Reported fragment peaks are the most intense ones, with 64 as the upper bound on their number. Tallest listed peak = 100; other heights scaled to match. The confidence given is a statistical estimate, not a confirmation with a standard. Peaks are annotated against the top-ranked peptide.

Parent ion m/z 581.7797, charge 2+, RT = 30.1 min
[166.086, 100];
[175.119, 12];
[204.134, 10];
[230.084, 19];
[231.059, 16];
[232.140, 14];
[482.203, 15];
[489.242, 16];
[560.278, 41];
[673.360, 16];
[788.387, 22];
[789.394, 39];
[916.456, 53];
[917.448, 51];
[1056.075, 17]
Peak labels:
175.12 → y1
232.14 → y2
489.24 → y4
560.28 → y5
673.36 → y6
788.39 → y7
916.46 → y8
Best candidate: VM(ox)QDLAQEGR, 0.99
Mass error: +0.0 ppm; Intensity explained: 40%; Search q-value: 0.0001; Species: Pseudomonas aeruginosa; Residues whose order the peaks leave open: V1-M2, Q7-E8

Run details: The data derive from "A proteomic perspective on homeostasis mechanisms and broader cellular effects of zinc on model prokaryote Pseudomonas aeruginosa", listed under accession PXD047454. The sample originates from Pseudomonas aeruginosa PAO1. Cleavage enzyme: trypsin. Instrument = Q Exactive.